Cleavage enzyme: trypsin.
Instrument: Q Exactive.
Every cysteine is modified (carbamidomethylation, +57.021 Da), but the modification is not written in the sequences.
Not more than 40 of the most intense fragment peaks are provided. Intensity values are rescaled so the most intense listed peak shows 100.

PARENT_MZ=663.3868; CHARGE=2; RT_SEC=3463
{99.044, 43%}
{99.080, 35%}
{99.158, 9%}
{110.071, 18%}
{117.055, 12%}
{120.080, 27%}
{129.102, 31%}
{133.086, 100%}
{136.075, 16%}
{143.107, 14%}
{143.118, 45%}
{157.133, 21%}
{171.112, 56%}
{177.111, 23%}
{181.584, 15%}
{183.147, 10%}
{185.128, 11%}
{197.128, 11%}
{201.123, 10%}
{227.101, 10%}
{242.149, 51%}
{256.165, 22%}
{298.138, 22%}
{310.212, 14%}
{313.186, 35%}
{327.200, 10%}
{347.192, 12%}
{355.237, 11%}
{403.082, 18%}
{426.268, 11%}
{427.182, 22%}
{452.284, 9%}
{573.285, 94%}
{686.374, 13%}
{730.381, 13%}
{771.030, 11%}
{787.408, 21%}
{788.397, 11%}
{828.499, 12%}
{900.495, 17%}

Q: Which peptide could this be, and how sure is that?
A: AVAALLTIPEAEK
Chance of being right: 99%
Other possibilities: none

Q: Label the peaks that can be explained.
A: y1-H2O = 129.102, a2 = 143.118, b2 = 171.112, b3 = 242.149, internal AAL = 256.165, internal PEA = 298.138, b4 = 313.186, y3 = 347.192, b5 = 426.268, internal PEAE = 427.182, y5 = 573.285, y6 = 686.374, y7 = 787.408, y8 = 900.495